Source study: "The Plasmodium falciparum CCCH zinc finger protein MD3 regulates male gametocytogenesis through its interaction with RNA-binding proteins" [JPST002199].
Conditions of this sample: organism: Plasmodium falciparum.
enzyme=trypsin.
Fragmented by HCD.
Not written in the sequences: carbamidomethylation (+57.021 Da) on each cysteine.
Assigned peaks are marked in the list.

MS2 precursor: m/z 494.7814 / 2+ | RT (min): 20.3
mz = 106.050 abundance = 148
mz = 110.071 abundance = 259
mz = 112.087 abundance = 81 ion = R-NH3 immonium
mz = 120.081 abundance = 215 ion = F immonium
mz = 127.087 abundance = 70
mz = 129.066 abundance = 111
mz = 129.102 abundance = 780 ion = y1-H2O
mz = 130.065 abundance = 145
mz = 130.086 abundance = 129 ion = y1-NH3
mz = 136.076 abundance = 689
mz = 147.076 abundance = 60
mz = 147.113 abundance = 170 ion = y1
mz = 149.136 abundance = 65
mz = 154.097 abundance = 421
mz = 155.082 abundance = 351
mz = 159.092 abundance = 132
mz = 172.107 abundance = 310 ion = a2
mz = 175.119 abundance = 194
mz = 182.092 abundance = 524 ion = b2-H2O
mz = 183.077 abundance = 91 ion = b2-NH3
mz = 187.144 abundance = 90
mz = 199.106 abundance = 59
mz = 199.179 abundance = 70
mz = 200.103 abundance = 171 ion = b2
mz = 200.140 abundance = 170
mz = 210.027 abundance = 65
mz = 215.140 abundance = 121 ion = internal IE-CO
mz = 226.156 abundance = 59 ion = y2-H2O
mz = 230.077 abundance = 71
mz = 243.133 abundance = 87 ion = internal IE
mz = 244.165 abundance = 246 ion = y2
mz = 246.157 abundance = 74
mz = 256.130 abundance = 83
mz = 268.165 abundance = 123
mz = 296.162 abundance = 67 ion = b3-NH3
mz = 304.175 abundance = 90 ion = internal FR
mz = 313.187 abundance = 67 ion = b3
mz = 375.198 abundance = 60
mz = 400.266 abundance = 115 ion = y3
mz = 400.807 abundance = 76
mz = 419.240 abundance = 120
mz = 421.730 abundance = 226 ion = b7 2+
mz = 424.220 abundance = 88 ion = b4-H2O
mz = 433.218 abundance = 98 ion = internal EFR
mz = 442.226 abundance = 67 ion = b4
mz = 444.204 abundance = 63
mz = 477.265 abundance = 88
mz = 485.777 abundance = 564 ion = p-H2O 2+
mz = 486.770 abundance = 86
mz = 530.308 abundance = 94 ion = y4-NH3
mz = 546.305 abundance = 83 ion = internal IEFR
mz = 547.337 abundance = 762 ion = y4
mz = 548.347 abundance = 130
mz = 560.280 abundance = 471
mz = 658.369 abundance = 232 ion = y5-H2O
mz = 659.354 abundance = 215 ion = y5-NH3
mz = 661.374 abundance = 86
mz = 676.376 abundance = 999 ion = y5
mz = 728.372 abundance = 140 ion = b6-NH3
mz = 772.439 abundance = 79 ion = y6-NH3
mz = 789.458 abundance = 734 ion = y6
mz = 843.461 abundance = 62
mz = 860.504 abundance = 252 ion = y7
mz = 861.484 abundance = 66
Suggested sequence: QAIEFRPK
Assignment confidence: secure
Modifications: none
Elemental formula: C45H73N13O12
Bonds covered: 7 of 7